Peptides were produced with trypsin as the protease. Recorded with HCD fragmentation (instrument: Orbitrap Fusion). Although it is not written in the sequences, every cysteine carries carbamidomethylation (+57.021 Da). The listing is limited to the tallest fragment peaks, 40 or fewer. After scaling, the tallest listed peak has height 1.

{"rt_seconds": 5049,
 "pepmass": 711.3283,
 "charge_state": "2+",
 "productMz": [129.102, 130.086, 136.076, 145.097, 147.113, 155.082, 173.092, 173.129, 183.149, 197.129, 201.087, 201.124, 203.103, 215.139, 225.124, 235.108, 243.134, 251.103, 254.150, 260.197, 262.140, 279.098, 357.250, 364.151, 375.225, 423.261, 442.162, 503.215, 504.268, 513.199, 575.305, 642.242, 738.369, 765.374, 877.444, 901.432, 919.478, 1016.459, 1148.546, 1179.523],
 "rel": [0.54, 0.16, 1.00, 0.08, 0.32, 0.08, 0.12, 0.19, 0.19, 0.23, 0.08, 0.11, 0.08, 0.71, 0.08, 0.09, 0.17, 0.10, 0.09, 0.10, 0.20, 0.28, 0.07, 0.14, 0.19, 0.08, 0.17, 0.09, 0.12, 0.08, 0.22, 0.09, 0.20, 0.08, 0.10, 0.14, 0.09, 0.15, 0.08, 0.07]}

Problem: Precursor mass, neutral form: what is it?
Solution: The calculation (m/z − 1.00728) × 2 returns 1420.642 Da.

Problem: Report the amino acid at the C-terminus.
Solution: K, that is, lysine.

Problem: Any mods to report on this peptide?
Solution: No, nothing to report.

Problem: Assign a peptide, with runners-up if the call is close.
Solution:
- ELYDYYAEIDK (prob. 99%)

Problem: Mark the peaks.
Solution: 147.113 y1; 262.140 y2; 375.225 y3; 504.268 y4; 575.305 y5; 738.369 y6; 901.432 y7; 1016.459 y8; 1179.523 y9; 243.134 b2; 129.102 y1-H2O; 130.086 y1-NH3; 225.124 b2-H2O; 503.215 b4-H2O; 215.139 a2; 173.092 internal-AE-CO; 201.087 internal-AE; 235.108 internal-YA; 251.103 internal-YD-CO; 279.098 internal-YD; 364.151 internal-YAE; 442.162 internal-YDY; 513.199 internal-DYYA; 136.076 Y immonium

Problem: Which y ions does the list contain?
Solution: y1, y2, y3, y4, y5, y6, y7, y8 and y9.

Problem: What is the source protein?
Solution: MORN repeat protein (HMPREF0397_0361, D5RAX6), residues 28 to 38.

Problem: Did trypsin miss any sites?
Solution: Missed cleavages: none.